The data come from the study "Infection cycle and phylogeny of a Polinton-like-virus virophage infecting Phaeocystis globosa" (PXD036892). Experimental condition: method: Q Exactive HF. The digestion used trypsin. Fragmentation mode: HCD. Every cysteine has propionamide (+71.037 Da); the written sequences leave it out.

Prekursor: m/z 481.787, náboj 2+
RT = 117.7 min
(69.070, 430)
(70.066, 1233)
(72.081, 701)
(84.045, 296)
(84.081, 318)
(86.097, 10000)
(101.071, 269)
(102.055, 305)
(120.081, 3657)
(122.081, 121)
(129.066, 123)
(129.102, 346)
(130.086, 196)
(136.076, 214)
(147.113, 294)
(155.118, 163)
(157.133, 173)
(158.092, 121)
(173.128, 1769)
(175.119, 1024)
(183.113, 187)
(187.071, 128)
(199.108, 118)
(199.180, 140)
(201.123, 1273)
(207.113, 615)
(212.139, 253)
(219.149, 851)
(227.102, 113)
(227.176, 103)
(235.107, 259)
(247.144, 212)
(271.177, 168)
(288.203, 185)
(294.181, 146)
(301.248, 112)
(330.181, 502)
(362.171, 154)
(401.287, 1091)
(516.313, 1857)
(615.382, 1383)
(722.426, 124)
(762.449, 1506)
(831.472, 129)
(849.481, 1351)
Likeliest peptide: ISFVDILR - 0.99
Molecular formula: C45H75N11O12
Monoisotopic mass: 961.5597 Da
Intensity explained: 84%
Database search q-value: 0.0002
Stretches of unproven order: none
Labelled peaks: 72.081 -> immonium V; 86.097 -> immonium L/I; 120.081 -> immonium F; 158.092 -> y1-NH3+; 173.128 -> a2+; 175.119 -> y1+; 183.113 -> b2-H2O+; 199.180 -> internal IL-CO; 201.123 -> b2+; 207.113 -> internal SF-CO; 219.149 -> internal FV-CO; 227.176 -> internal IL; 235.107 -> internal SF; 247.144 -> internal FV; 271.177 -> y2-NH3+; 288.203 -> y2+; 330.181 -> b3-H2O+; 362.171 -> internal FVD; 401.287 -> y3+; 516.313 -> y4+; 615.382 -> y5+; 762.449 -> y6+; 831.472 -> y7-H2O+; 849.481 -> y7+